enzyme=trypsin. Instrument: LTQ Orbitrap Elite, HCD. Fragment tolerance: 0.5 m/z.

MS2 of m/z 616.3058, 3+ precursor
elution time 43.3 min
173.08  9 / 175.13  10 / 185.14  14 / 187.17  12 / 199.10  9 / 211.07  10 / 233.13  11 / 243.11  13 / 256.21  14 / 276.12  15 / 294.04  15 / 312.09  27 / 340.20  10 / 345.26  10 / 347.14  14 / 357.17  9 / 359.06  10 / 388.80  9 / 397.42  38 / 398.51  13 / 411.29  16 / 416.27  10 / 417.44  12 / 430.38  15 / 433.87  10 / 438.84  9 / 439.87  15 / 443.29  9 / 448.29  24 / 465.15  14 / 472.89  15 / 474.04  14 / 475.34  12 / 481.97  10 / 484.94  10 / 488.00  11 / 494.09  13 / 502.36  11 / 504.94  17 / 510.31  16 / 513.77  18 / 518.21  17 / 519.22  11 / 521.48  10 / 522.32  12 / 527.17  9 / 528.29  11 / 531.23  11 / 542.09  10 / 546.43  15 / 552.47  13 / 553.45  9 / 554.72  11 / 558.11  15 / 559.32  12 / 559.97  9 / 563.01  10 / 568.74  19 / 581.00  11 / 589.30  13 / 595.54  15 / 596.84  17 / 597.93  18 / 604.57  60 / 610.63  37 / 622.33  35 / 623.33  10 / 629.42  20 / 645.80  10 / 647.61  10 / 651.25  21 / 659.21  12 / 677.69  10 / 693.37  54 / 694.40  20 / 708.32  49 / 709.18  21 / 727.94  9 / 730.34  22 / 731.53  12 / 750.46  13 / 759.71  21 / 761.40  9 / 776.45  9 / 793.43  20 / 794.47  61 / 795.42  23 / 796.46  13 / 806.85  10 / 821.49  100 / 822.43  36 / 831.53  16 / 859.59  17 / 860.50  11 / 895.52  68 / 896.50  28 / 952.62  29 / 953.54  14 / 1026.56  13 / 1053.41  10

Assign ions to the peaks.
175.13 b2, 312.09 b3, 347.14 y3, 411.29 b8²⁺, 448.29 y8²⁺, 475.34 y4, 513.77 y9²⁺, 522.32 b5, 604.57 b12-H2O²⁺, 610.63 precursor-H2O³⁺, 622.33 y5, 623.33 y5 isotope, 651.25 b6, 693.37 y6, 694.40 y6 isotope, 708.32 b7, 709.18 b7 isotope, 794.47 y7 or b15²⁺, 821.49 b8, 822.43 b8 isotope, 895.52 y8, 896.50 y8 isotope, 1026.56 y9, 1053.41 b10

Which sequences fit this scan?
SSHPIEGLMTTAM[+15.9949]QSIK
Probability: 99%

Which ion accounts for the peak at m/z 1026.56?
The ion y9 accounts for m/z 1026.56: the last 9 residues (MTTAMQSIK), charge 1+.